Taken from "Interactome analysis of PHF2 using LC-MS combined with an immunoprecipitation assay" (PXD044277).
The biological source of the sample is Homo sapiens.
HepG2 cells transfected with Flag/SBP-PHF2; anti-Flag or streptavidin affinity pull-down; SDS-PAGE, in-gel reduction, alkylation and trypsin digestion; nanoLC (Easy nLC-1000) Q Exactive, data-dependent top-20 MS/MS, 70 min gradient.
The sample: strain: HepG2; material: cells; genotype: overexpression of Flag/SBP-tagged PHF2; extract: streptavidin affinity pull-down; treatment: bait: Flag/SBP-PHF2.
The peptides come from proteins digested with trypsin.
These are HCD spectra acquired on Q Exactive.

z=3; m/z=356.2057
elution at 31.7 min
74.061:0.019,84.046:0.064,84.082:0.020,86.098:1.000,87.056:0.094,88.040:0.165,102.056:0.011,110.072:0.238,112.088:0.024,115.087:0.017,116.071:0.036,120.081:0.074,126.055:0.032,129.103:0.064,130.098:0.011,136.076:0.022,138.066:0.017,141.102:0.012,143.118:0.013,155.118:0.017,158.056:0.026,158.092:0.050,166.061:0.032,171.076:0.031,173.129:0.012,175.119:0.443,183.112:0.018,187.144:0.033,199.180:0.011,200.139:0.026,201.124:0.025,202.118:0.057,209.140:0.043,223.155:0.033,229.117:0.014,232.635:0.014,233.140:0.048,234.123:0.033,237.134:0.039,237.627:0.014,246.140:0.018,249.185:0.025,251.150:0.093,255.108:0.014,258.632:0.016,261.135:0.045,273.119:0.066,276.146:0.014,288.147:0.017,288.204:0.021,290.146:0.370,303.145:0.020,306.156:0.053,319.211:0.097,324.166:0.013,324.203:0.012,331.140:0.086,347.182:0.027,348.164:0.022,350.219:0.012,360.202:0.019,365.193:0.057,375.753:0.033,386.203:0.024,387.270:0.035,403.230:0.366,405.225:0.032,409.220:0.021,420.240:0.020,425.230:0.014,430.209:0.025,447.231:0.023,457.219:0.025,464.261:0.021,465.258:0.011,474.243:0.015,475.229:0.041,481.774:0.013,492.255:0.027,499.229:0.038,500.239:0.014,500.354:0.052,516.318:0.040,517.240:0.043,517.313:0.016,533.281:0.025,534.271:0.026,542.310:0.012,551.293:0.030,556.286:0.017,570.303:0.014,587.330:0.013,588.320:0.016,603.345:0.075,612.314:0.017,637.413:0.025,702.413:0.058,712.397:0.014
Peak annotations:
175.12: y1 +R
290.15: y2 +D
403.23: y3 +L
202.12: y3^2
516.32: y4 +L
603.35: y5 +S
702.41: y6 +V
420.24: y7^2 +H
365.19: b3 +NLH
464.26: b4 +V
232.64: b4^2
551.29: b5 +S
158.09: y1-NH3
273.12: y2-NH3
386.20: y3-NH3
347.18: b3-H2O
348.16: b3-NH3
447.23: b4-NH3
533.28: b5-H2O
534.27: b5-NH3
87.06: a1
200.14: a2
173.13: int(SL-CO)
183.11: int(SL-H2O)
201.12: int(SL)
209.14: int(HV-CO)
223.16: int(LH-CO)
229.12: int(LD)
237.13: int(HV)
251.15: int(LH)
306.16: int(HVS-H2O)
324.17: int(HVS)
350.22: int(LHV)
86.10: imm L/I
88.04: imm D
110.07: imm H
112.09: imm R-NH3
Possible identities: {"NLHVSLLDR": "high"}
Calculated mass: 1065.5931 Da | Explained intensity: 69% | Bond coverage: 7 of 8 | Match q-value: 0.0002 | Taxon: Homo sapiens